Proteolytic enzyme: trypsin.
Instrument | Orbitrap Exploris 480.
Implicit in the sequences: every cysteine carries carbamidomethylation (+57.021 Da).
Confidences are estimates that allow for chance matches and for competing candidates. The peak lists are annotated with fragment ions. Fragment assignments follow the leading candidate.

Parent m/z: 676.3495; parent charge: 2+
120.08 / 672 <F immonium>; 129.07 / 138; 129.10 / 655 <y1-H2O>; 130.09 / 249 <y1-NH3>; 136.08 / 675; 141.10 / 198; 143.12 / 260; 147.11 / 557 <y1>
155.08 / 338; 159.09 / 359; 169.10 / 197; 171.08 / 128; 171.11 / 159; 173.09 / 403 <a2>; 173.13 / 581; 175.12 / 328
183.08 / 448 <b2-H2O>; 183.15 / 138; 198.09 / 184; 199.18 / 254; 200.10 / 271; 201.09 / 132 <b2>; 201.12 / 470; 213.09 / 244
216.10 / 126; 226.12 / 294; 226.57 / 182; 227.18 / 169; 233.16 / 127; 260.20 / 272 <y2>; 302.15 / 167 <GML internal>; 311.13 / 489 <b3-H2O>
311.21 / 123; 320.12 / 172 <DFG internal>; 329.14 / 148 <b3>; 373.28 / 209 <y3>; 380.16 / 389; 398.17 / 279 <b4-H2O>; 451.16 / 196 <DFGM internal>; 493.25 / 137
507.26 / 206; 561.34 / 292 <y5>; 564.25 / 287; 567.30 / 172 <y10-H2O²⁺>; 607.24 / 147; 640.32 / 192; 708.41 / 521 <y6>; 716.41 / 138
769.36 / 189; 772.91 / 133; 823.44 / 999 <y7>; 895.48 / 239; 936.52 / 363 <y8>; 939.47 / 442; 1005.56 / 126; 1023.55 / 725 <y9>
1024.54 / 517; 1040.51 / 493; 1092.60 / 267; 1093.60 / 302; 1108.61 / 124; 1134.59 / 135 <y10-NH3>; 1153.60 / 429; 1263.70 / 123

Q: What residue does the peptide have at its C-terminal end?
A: Lysine, K.

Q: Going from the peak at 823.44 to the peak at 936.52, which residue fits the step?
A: They sit 113.08 apart, and that matches leucine or isoleucine (L/I) (residue mass 113.08).

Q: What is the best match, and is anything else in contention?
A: EAQSIDFGMLIK
Confidence: almost certain, 99%

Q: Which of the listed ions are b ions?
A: b2 and b3.

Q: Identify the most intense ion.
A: m/z 823.44: y7, the last 7 residues (DFGMLIK), charge 1+.

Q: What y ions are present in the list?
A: y1, y2, y3, y5, y6, y7, y8 and y9.

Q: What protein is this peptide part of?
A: Reverse gyrase (rgy, H9UDK4), residues 568 to 579.